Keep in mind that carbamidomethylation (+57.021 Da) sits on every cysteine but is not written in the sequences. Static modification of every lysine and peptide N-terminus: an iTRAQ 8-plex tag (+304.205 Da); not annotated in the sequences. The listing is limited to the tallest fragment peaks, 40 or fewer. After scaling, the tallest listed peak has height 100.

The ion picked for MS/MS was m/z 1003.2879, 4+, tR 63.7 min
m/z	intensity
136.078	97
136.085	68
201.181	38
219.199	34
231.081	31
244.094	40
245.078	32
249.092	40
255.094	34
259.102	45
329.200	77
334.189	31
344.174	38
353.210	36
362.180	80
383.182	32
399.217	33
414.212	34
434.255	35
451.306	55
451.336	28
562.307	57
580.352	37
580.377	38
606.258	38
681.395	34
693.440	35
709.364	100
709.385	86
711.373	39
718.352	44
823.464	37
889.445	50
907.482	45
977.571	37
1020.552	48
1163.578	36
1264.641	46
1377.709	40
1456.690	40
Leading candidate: EQFPTLSYADFYQLAGVVAVEITGGPEIPFHPGR (fairly high, 90%)
Mods: only the fixed ones | Formula: C180[13C]7H277N44[15N]O53 | Monoisotopic mass: 4009.0569 Da | Intensity explained: 31% | Bond coverage: 9 of 33 | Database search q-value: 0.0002 | Measured neutral mass: 4009.122 Da | Residues whose order the peaks leave open: P4-T5, S7-E21, G24-E27, I28-R34
Marked peaks: {"136.078": "imm. Y", "434.255": "b1", "562.307": "b2", "681.395": "a3", "709.385": "b3", "823.464": "y7", "907.482": "b5", "1020.552": "b6", "1163.578": "y11", "1264.641": "y12", "1377.709": "y13"}

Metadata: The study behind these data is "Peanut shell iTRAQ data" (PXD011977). Species of origin: Arachis hypogaea. Sample details: run type: fraction series; material: shell; extract: high-pH reversed-phase peptide fraction; itraq channels: mixed treatment conditions. Proteolysis: trypsin. Acquisition was done on TripleTOF 5600.